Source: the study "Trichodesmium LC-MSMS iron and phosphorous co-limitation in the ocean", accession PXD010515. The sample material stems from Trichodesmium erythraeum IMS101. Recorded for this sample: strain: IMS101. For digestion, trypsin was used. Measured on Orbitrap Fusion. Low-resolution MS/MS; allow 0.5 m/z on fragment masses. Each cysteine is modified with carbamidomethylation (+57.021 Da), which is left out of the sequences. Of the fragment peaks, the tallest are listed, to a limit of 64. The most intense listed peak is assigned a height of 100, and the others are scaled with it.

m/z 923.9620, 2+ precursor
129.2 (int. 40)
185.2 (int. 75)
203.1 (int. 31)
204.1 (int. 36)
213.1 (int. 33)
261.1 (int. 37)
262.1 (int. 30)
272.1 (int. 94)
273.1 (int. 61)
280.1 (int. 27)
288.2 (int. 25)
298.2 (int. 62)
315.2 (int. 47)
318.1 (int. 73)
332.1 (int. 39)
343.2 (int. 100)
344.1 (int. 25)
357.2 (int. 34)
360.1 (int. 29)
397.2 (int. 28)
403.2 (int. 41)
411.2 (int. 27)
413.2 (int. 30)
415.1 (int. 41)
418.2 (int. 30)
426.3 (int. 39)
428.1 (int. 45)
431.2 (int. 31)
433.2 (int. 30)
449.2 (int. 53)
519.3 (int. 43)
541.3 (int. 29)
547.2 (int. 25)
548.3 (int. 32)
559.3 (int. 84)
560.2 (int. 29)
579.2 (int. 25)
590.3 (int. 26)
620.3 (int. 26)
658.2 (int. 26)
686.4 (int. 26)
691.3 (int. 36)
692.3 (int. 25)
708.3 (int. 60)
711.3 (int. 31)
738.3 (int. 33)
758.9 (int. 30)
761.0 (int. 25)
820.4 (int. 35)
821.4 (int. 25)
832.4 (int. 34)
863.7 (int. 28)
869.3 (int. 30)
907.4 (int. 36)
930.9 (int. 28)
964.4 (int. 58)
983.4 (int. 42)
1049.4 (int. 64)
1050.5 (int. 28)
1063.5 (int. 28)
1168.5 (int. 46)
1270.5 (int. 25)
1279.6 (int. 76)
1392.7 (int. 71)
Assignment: VAFLFTGQGSQYVNMGK
Chance of being right: 0.90
Modified residues: none
Monoisotopic mass: 1845.9084 Da
Backbone bonds with an ion: 8 of 16
Taxon: Trichodesmium erythraeum
Stretches of unproven order: V1-F3, F5-T6, G7-Q8, G9-Q11, N14-M15, G16-K17
Fragment assignments: 318.1 (b3), 449.2 (y4), 1168.5 (y11), 983.4 (y9), 129.2 (y1-H2O), 204.1 (y2), 548.3 (y5), 711.3 (y6), 431.2 (b4), 413.2 (b4-H2O)